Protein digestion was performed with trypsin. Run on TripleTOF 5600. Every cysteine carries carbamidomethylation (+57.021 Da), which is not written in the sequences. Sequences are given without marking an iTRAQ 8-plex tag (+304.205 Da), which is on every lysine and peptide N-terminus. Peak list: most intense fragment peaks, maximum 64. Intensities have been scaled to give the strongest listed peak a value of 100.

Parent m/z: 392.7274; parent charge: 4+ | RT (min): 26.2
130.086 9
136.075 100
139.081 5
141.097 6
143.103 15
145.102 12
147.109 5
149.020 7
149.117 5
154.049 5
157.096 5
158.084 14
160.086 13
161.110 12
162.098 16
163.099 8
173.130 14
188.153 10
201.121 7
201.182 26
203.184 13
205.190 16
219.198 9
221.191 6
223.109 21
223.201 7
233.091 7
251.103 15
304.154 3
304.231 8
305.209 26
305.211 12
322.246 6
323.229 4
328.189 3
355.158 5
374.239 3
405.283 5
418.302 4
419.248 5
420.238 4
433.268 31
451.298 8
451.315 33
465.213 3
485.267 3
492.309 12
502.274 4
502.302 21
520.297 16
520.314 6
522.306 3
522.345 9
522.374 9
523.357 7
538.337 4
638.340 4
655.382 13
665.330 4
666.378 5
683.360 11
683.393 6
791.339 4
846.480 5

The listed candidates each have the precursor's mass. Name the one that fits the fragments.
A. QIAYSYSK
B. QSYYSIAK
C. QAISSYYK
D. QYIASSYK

Choose B, QSYYSIAK. Matched b and y ions by option: 2 for A, 4 for B, 2 for C and 2 for D.

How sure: 90%
What each peak is:
136.075,imm Y
305.211,tag ion
405.283,a1
433.268,b1
451.315,y1
492.309,a2
502.302,b2-H2O
520.297,b2
655.382,a3
683.360,b3